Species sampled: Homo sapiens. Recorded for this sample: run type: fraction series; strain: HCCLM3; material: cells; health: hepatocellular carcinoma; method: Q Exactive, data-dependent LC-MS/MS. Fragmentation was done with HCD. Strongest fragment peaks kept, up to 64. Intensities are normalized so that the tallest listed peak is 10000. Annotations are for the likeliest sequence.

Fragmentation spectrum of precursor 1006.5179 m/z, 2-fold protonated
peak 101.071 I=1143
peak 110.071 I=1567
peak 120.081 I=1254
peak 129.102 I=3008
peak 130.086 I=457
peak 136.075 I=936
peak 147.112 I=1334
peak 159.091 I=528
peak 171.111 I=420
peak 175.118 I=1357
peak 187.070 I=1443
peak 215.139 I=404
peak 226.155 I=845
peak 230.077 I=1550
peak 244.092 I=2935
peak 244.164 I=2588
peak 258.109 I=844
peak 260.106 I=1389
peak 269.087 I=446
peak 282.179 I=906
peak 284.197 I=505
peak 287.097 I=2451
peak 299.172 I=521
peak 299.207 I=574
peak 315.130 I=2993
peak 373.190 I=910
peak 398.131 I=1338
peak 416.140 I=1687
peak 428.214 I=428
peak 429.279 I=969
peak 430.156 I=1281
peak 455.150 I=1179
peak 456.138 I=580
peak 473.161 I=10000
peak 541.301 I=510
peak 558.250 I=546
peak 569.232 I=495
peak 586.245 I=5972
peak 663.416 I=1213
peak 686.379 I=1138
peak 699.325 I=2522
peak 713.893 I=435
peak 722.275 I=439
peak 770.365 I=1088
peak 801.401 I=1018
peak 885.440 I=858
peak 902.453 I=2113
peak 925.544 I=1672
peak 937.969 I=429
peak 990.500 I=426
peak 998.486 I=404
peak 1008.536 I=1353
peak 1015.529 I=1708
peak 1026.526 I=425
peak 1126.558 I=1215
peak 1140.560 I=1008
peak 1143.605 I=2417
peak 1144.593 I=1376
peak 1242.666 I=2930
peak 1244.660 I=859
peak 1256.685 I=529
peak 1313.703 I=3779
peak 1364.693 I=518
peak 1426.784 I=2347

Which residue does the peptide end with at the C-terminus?
Lysine (K)

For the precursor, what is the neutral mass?
The m/z less the proton mass (1.00728), all multiplied by 2, is 2011.021 Da.

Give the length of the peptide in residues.
19 amino acid residues.

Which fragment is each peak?
- y1, 147.112
- y2, 244.164
- y4, 429.279
- y6, 686.379
- y7, 801.401
- y8, 902.453
- y9, 1015.529
- y10, 1143.605
- y11, 1242.666
- y12, 1313.703
- y13, 1426.784
- y13++, 713.893
- b2, 230.077
- b3, 287.097
- b4, 416.140
- b5, 473.161
- b6, 586.245
- b7, 699.325
- b8, 770.365
- y1-H2O, 129.102
- y1-NH3, 130.086
- y2-H2O, 226.155
- y5-NH3, 541.301
- y10-NH3, 1126.558
- b3-H2O, 269.087
- b4-H2O, 398.131
- b5-H2O, 455.150
- a6, 558.250
- int GL, 171.111
- int GE, 187.070
- int IT, 215.139
- int DQ, 244.092
- int QE, 258.109
- int GLL, 284.197
- int AVQ, 299.172
- int QEG, 315.130
- int DQEG, 430.156
- immonium Q, 101.071

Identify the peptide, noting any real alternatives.
[Carbamyl]-DAGEGLLAVQITDQEGKPK [very strong, 99%]

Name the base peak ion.
Assignment for m/z 473.161: b5, i.e. the first 5 residues (DAGEG), charge 1+.

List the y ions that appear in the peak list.
y1, y2, y4, y6, y7, y8, y9, y10, y11, y12 and y13.

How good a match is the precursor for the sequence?
Theory gives m/z 1006.5184; the error is then -0.5 ppm.

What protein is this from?
Filamin-B (FLNB, O75369), residues 1546 to 1564.